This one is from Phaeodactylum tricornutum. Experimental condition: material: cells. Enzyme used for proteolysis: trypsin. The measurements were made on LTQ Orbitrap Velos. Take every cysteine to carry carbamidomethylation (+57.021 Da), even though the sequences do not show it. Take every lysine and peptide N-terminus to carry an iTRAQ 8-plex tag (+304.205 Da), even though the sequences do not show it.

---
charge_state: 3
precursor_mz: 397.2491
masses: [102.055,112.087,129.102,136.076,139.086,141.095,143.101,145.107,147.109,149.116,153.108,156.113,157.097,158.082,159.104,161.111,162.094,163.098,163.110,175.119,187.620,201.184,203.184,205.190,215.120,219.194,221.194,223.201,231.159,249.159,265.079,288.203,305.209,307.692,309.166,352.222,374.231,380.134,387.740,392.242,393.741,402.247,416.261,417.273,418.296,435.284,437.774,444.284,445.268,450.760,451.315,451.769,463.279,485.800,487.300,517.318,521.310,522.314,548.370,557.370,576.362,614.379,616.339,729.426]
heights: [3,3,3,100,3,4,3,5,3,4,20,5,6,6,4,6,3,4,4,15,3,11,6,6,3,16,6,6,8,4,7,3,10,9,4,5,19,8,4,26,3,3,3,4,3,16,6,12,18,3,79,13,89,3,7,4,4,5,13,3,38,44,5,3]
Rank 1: RLEAQLR [strong, 90%]
Modified residues: only the fixed ones | Calculated mass: 1188.7246 Da | Mass error: +0.8 ppm | Matched intensity: 11% | Cleavages seen: 6 of 6 | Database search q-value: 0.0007
Fragment assignments:
175.119,y1 +R
288.203,y2 +L
416.261,y3 +Q
487.300,y4 +A
616.339,y5 +E
729.426,y6 +L
231.159,b1²⁺ +R
352.222,b3²⁺ +LE
387.740,b4²⁺ +A
451.769,b5²⁺ +Q
557.370,b2-NH3
102.055,immonium E
112.087,immonium R-NH3
305.209,cleaved tag